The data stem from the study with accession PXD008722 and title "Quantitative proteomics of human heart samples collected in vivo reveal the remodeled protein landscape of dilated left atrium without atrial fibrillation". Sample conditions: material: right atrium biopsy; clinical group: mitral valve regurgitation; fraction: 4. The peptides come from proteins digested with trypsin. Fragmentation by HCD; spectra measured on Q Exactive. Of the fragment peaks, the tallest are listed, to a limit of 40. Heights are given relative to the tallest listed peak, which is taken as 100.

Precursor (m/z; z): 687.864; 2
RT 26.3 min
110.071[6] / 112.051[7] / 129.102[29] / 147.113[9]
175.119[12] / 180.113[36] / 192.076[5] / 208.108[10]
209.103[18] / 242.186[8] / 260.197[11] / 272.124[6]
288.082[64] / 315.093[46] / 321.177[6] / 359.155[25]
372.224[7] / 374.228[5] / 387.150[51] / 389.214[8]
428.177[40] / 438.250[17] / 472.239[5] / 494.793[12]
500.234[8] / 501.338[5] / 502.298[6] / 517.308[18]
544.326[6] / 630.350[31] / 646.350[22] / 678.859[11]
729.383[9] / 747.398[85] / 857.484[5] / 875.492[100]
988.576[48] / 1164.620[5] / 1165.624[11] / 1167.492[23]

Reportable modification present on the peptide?
No modification to report.

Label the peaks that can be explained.
175.119  y1
242.186  internal IK
272.124  internal GDV
288.082  b3
359.155  a4
372.224  y3-NH3
387.150  b4
438.250  y8++
472.239  a5
494.793  y9++
500.234  b5
517.308  y5
544.326  y10++
630.350  y12++
646.350  y6
678.859  precursor-H2O++
729.383  b7
747.398  y7
857.484  y8-H2O
875.492  y8
988.576  y9

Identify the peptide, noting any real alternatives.
DGDVIKTEGATLR
Confidence in the match: 99%

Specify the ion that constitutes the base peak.
The peak at m/z 875.492 is assigned to y8, which represents the last 8 residues (KTEGATLR), charge 1+.

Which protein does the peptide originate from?
Endoribonuclease LACTB2 (LACTB2, Q53H82), residues 126 to 138.